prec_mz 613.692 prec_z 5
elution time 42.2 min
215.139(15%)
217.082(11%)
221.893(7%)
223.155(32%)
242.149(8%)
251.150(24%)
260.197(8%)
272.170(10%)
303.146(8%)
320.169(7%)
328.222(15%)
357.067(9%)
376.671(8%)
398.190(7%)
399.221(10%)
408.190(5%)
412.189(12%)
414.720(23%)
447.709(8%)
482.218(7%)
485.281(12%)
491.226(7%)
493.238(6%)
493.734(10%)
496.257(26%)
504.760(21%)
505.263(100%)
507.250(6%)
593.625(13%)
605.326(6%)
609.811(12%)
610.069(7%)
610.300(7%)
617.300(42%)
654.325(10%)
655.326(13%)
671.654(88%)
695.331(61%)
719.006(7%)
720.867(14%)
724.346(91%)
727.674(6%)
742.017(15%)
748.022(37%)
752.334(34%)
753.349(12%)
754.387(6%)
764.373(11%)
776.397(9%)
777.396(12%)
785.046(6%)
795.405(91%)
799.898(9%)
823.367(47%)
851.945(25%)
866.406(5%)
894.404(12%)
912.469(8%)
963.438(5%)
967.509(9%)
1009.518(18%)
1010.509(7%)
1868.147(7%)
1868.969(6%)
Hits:
#1 YRPYDGAASAYAQNYRYPEPERPSSR	good, 90%
Formula: C135H194N40O43
Explained intensity: 44%
Protein: Protein transport protein Sec16A (SEC16A, O15027)
Residues: 1199-1224
Protein's organism: Homo sapiens
Ion assignments: 414.720 is y7²⁺, 593.625 is y14³⁺, 617.300 is y15³⁺, 671.654 is y16³⁺, 695.331 is y17³⁺, 724.346 is y18³⁺, 748.022 is y19³⁺, 320.169 is b2, 752.334 is b6, 376.671 is b6²⁺, 823.367 is b7, 412.189 is b7²⁺, 894.404 is b8, 447.709 is b8²⁺, 491.226 is b9²⁺, 303.146 is b2-NH3, 399.221 is b3-H2O, 963.438 is b9-H2O, 482.218 is b9-H2O²⁺

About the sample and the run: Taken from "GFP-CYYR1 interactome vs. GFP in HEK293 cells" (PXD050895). The sample was taken from Homo sapiens. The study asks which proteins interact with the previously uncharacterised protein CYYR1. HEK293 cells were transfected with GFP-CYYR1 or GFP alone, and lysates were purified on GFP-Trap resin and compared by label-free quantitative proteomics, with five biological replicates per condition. GFP-Trap pull-down from transfected HEK293 lysates, on-bead trypsin/LysC digestion, C18 StageTip desalting; nanoLC (50 cm C18, 91 min gradient) on Q Exactive HF-X, data-dependent top-20 HCD, label-free quantification. Sample conditions: strain: HEK293; material: cell lysate; extract: GFP-Trap affinity pull-down. enzyme=trypsin. Precursors were fragmented using HCD; instrument: Q Exactive HF-X.